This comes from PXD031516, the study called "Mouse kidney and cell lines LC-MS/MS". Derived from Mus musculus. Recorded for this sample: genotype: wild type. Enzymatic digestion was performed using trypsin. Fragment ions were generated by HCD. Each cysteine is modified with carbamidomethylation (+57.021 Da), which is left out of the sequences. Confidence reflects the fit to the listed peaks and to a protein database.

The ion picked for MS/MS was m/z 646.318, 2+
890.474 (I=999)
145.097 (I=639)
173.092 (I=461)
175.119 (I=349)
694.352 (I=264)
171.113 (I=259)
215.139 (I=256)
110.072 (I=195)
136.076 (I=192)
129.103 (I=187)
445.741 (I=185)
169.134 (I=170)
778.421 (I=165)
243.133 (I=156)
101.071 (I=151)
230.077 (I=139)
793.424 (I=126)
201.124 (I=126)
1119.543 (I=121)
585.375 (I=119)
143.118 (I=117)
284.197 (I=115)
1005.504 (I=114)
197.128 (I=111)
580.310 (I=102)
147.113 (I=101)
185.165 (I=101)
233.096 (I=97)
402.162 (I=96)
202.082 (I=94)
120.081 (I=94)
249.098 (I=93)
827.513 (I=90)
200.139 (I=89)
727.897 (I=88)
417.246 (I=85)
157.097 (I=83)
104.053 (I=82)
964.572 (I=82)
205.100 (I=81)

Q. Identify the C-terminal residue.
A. Arginine, R.

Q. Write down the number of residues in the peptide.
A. A total of 11 residues.

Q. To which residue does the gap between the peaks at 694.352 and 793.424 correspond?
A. Observed 99.072, residue mass 99.068, matched to valine (V).

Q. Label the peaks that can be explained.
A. [(890.474, "y7+"), (145.097, "a2+"), (173.092, "b2+"), (175.119, "y1+"), (694.352, "y5+"), (215.139, "internal LE-CO"), (136.076, "imm. Y"), (445.741, "y7++"), (169.134, "internal PV-CO"), (243.133, "internal LE"), (230.077, "internal ND"), (793.424, "y6+"), (1119.543, "y9+"), (1005.504, "y8+"), (197.128, "internal PV"), (580.310, "y4+"), (402.162, "b4+"), (202.082, "internal ND-CO"), (417.246, "y3+")]

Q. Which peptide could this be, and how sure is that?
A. TANDPVNYLER (near certain)
Looks chimeric with: VALVTFNSAAHNKPSLIR [z=3] - b2+ 171.113, b3+ 284.197, y5+ 585.375, y7+ 827.513, y8+ 964.572